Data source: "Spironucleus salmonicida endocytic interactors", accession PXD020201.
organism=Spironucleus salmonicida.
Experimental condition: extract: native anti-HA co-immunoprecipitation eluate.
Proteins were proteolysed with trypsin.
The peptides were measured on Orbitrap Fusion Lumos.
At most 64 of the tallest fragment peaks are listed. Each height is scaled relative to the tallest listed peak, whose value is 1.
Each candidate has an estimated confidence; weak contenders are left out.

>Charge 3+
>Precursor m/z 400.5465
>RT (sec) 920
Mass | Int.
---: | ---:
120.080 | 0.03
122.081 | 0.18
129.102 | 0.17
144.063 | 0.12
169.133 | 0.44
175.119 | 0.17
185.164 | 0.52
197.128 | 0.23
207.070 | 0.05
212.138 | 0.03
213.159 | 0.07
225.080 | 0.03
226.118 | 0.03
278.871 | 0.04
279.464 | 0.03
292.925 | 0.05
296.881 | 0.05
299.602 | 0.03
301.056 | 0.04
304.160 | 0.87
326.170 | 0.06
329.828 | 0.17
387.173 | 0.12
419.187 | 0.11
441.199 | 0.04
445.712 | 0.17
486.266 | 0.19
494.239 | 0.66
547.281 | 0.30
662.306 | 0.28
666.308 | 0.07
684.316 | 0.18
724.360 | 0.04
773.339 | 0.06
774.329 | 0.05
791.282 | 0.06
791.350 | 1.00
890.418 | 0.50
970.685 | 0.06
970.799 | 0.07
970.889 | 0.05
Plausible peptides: {"IVPVEDKDER": "confident, 99%"}
Elemental formula: C51H86N14O19; Calculated mass: 1198.6194 Da; From protein: Ribosomal protein L5 (SS50377_19211, V6LLC9); Protein's organism: Spironucleus salmonicida; Neutral mass: 1198.618 Da
Peak assignments: [(169.133, "internal VP-CO"), (175.119, "y1"), (185.164, "a2"), (197.128, "internal VP"), (213.159, "b2"), (304.160, "y2"), (326.170, "internal PVE"), (329.828, "y8^3"), (387.173, "y6-H2O^2"), (419.187, "y3"), (441.199, "internal PVED"), (445.712, "y7^2"), (494.239, "y8^2"), (547.281, "y4"), (662.306, "y5"), (684.316, "internal PVEDKD"), (773.339, "y6-H2O"), (774.329, "y6-NH3"), (791.350, "y6"), (890.418, "y7")]